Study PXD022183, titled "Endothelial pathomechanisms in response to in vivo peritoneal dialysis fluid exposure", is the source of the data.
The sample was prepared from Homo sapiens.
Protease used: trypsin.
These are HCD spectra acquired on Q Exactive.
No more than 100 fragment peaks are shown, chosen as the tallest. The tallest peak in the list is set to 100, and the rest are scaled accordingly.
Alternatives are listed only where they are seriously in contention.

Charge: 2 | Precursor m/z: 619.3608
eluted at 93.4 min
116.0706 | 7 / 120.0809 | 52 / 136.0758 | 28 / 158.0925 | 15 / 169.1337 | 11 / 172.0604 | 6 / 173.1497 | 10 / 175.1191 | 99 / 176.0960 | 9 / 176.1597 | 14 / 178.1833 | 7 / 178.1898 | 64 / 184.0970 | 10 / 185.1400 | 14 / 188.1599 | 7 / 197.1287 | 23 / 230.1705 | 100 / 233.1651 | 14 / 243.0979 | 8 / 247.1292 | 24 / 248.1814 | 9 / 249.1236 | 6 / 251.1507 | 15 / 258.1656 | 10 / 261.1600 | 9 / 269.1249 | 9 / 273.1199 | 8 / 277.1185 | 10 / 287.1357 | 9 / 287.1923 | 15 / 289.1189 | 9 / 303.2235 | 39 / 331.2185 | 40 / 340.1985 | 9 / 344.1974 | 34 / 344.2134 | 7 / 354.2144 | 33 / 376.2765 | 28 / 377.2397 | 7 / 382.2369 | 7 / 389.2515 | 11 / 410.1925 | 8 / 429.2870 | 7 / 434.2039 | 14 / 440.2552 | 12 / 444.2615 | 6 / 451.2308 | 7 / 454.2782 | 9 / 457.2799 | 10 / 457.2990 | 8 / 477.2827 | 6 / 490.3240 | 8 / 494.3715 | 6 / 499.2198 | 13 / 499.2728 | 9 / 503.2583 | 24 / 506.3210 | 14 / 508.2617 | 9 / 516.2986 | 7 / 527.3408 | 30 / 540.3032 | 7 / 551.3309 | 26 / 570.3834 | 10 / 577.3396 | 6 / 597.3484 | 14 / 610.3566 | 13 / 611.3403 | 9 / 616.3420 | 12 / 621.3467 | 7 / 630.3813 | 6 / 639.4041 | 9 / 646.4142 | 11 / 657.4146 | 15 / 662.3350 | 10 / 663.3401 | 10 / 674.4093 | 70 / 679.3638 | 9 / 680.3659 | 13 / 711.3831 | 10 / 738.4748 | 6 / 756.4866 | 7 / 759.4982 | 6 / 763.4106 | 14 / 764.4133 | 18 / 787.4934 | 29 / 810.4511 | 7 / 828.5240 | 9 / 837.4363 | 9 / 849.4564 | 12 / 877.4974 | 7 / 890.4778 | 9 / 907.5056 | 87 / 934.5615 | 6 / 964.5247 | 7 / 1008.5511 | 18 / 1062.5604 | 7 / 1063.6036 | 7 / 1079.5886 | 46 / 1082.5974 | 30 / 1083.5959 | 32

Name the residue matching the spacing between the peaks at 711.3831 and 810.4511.
Taking the difference yields 99.0680, in agreement with valine (V), residue mass 99.0684.

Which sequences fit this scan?
(tmt)-TPVFIFER
Confidence: 99%

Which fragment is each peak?
120.0809 Imm-F; 158.0925 y1-NH3; 175.1191 y1; 230.1705 tag ion; 287.1357 y2-NH3; 303.2235 a1; 331.2185 b1; 344.1974 internal PVF; 434.2039 y3-NH3; 451.2308 y3; 457.2799 internal PVFI; 527.3408 b3; 610.3566 precursor-H2O 2+; 646.4142 a4; 674.4093 b4; 711.3831 y5; 759.4982 a5; 787.4934 b5; 810.4511 y6; 890.4778 y7-NH3; 907.5056 y7; 934.5615 b6; 1063.6036 b7